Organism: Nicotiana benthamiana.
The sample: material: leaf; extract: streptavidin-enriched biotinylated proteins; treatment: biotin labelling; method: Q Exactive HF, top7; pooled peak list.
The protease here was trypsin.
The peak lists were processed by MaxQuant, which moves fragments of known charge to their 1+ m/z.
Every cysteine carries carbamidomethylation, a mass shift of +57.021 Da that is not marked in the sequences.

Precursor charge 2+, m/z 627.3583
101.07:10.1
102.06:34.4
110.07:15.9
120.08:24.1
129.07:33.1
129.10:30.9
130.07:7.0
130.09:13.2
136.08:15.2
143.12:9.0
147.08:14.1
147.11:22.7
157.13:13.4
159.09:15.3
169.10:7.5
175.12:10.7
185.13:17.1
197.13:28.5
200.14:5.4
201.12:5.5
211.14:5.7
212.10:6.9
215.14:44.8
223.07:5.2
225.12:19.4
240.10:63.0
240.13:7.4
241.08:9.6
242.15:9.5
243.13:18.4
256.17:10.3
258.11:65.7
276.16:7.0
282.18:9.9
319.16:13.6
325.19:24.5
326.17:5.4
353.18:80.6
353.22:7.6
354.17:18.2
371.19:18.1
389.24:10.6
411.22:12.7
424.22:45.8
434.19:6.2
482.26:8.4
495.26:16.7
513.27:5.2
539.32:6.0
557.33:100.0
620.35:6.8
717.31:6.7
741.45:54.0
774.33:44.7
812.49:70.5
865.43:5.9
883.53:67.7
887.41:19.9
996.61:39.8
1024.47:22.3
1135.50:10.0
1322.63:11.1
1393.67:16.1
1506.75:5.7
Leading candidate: EQLAAIAPALEK
Confidence: 0.99
Chemical formula: C56H96N14O18
Intensity explained: 70%
Neutral mass: 1252.702 Da
Ion assignments:
101.07:10.1 = Imm-Q
102.06:34.4 = a1
110.07:15.9 = unknown
120.08:24.1 = unknown
129.07:33.1 = unknown
129.10:30.9 = y1-H2O
130.07:7.0 = unknown
130.09:13.2 = y1-NH3
136.08:15.2 = unknown
143.12:9.0 = unknown
147.08:14.1 = unknown
147.11:22.7 = y1
157.13:13.4 = internal-LA-CO
159.09:15.3 = unknown
169.10:7.5 = internal-AP
175.12:10.7 = unknown
185.13:17.1 = internal-LA
197.13:28.5 = unknown
200.14:5.4 = unknown
201.12:5.5 = unknown
211.14:5.7 = unknown
212.10:6.9 = unknown
215.14:44.8 = internal-LE-CO
223.07:5.2 = unknown
225.12:19.4 = internal-LE-H2O
240.10:63.0 = b2-H2O
240.13:7.4 = internal-APA
241.08:9.6 = b2-NH3
242.15:9.5 = internal-QL
243.13:18.4 = internal-LE
256.17:10.3 = internal-LAA
258.11:65.7 = b2
276.16:7.0 = y2
282.18:9.9 = internal-IAP
319.16:13.6 = unknown
325.19:24.5 = unknown
326.17:5.4 = unknown
353.18:80.6 = b3-H2O
353.22:7.6 = internal-AIAP
354.17:18.2 = b3-NH3
371.19:18.1 = b3
389.24:10.6 = y3
411.22:12.7 = internal-PALE
424.22:45.8 = b4-H2O
434.19:6.2 = unknown
482.26:8.4 = unknown
495.26:16.7 = b5-H2O
513.27:5.2 = b5
539.32:6.0 = y5-H2O
557.33:100.0 = y5
620.35:6.8 = unknown
717.31:6.7 = unknown
741.45:54.0 = y7
774.33:44.7 = unknown
812.49:70.5 = y8
865.43:5.9 = unknown
883.53:67.7 = y9
887.41:19.9 = unknown
996.61:39.8 = y10
1024.47:22.3 = unknown
1135.50:10.0 = unknown
1322.63:11.1 = unknown
1393.67:16.1 = unknown
1506.75:5.7 = unknown